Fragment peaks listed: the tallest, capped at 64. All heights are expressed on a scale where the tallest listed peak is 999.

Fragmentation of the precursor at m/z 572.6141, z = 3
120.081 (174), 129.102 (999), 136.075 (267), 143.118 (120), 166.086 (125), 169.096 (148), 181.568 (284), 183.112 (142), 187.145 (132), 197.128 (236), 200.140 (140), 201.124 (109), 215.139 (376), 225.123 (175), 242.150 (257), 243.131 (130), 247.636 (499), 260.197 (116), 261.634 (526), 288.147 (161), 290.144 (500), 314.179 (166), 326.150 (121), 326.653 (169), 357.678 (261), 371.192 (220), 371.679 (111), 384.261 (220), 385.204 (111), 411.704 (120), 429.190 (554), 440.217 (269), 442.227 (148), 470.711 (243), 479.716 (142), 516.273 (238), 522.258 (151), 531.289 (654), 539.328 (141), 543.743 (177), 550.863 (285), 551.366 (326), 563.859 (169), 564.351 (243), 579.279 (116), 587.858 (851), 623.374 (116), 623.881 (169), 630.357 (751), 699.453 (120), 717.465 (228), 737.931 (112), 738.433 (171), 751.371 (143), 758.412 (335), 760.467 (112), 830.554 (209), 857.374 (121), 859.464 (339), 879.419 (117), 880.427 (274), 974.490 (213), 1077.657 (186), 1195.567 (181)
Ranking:
  RMPHGYDTQVGERGL (very high, 99%)
Modified residues: none
Elemental formula: C72H114N24O23S
Calculated mass: 1714.8209 Da
Bond coverage: 9 of 14
Protein match: Iron-sulfur clusters transporter ABCB7, mitochondrial (ABCB7, O75027)
Organism: Homo sapiens
Neutral mass: 1714.820 Da
Matched peaks: 531.289 y5, 630.357 y6 +V, 758.412 y7 +Q, 859.464 y8 +T, 974.490 y9 +D, 288.147 b2 +RM, 385.204 b3 +P, 522.258 b4 +H, 261.634 b4^2, 579.279 b5 +G, 290.144 b5^2, 371.679 b6^2 +Y, 857.374 b7 +D, 429.190 b7^2, 479.716 b8^2 +T, 543.743 b9^2 +Q, 470.711 b8-H2O^2, 136.075 imm. Y

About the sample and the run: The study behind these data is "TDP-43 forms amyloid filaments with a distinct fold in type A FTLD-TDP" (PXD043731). Species: Homo sapiens. The peptides come from proteins digested with chymotrypsin. Fragmentation by HCD; spectra measured on Orbitrap Eclipse.